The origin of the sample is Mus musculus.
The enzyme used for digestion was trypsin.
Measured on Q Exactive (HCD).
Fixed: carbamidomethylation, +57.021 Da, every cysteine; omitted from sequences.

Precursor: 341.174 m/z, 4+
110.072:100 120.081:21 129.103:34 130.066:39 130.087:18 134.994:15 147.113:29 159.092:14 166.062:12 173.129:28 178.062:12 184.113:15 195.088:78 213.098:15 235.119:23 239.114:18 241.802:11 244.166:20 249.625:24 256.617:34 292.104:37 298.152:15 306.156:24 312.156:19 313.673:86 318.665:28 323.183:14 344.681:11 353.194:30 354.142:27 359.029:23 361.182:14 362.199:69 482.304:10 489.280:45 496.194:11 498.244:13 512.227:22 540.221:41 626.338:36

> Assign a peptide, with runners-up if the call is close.
HTDWVPHGREK
Assignment confidence: secure, 99%

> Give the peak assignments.
y1+ = 147.113, y4+ = 489.280, y5+ = 626.338, y5++ = 313.673, y6++ = 362.199, y6+++ = 241.802, b2+ = 239.114, b3+ = 354.142, b4+ = 540.221, y1-H2O+ = 129.103, y1-NH3+ = 130.087, y6-H2O++ = 353.194, a4+ = 512.227, internal-HG = 195.088, internal-PH = 235.119, Imm-H = 110.072, Imm-W = 159.092

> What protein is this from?
Murinoglobulin-2 (Mug2, P28666), residues 645 to 655.

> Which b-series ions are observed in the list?
b2, b3 and b4.